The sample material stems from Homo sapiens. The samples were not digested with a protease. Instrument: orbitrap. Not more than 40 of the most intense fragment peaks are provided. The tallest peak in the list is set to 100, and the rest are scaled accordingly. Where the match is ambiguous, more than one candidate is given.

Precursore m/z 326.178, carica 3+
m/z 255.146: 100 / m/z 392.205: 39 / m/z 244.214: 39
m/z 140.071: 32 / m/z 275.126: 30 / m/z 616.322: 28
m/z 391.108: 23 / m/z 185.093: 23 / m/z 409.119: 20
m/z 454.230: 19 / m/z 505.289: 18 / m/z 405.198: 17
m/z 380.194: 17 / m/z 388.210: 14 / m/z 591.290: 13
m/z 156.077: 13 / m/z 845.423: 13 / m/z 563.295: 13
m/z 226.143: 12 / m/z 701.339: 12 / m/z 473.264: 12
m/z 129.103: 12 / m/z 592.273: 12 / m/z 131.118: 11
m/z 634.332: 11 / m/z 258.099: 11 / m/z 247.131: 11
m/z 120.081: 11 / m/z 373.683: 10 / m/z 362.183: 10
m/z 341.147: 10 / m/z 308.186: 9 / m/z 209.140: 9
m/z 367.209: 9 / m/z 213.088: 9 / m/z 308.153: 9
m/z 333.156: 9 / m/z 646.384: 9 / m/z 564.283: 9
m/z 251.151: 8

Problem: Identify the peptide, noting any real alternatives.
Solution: IQTELHHV
Assignment confidence: 99%
Alternative assignments: none

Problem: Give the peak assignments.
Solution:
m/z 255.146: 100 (y2) / m/z 392.205: 39 (y3) / m/z 244.214: 39 (?)
m/z 140.071: 32 (?) / m/z 275.126: 30 (?) / m/z 616.322: 28 (y5-H2O)
m/z 391.108: 23 (?) / m/z 185.093: 23 (?) / m/z 409.119: 20 (?)
m/z 454.230: 19 (b4-H2O) / m/z 505.289: 18 (y4) / m/z 405.198: 17 (?)
m/z 380.194: 17 (internal ELH) / m/z 388.210: 14 (internal LHH) / m/z 591.290: 13 (?)
m/z 156.077: 13 (?) / m/z 845.423: 13 (y7-H2O) / m/z 563.295: 13 (?)
m/z 226.143: 12 (?) / m/z 701.339: 12 (?) / m/z 473.264: 12 (?)
m/z 129.103: 12 (?) / m/z 592.273: 12 (?) / m/z 131.118: 11 (?)
m/z 634.332: 11 (y5) / m/z 258.099: 11 (?) / m/z 247.131: 11 (?)
m/z 120.081: 11 (?) / m/z 373.683: 10 (?) / m/z 362.183: 10 (internal ELH-H2O)
m/z 341.147: 10 (?) / m/z 308.186: 9 (?) / m/z 209.140: 9 (?)
m/z 367.209: 9 (?) / m/z 213.088: 9 (?) / m/z 308.153: 9 (?)
m/z 333.156: 9 (?) / m/z 646.384: 9 (?) / m/z 564.283: 9 (?)
m/z 251.151: 8 (?)

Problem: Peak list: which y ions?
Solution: y2, y3, y4 and y5.